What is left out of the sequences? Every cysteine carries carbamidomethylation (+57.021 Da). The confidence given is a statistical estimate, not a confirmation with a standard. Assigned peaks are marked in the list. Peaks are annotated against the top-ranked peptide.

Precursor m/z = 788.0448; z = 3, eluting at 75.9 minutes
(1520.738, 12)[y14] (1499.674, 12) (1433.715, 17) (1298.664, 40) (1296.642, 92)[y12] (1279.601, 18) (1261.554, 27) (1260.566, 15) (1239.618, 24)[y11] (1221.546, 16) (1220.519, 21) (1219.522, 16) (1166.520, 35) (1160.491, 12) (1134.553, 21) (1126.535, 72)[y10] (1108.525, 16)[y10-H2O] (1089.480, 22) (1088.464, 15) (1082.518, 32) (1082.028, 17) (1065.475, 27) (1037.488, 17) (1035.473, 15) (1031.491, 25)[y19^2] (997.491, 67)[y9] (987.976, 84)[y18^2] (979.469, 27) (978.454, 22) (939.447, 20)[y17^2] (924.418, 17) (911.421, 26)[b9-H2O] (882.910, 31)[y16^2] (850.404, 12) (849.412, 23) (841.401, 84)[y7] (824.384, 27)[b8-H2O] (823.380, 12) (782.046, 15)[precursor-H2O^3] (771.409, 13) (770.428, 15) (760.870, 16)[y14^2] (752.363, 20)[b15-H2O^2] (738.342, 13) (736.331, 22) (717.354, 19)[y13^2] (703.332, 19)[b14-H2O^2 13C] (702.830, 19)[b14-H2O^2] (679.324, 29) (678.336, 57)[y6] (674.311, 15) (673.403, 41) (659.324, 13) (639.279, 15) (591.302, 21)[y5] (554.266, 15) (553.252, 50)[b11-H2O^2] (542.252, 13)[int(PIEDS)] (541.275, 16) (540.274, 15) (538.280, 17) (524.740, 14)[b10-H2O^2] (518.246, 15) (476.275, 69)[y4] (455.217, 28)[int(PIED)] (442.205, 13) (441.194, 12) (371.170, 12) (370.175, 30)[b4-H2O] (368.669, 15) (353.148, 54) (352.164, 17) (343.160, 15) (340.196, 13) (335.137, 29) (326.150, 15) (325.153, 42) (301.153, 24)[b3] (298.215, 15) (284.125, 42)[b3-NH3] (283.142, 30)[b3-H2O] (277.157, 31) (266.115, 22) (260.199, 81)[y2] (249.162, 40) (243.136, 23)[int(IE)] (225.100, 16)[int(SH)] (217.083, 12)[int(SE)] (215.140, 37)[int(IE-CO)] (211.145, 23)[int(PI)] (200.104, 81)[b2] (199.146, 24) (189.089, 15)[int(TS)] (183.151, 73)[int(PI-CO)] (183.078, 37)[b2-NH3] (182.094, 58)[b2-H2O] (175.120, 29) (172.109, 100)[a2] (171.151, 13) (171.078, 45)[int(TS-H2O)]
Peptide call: QATSPIEDSHGIEGVYSDSEIK
Reliability: confident
Could also be: none found
Calculated mass: 2361.0972 Da
Mass error: +6.5 ppm
Share of listed intensity explained: 59%
Order not shown by the fragments: Q1-A2, E7-D8, G14-V15, S19-E20, I21-K22

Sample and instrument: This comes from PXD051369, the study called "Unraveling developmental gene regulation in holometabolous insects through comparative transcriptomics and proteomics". The sample originates from Bombyx mori. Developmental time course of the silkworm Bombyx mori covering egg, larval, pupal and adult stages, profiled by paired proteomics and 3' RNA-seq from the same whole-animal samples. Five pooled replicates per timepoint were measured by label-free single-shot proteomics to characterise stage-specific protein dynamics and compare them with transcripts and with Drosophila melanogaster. Recorded for this sample: material: whole animal; time: egg, freshly laid (white); stage: egg. The sample was digested using trypsin. These are HCD spectra acquired on Orbitrap Exploris 480.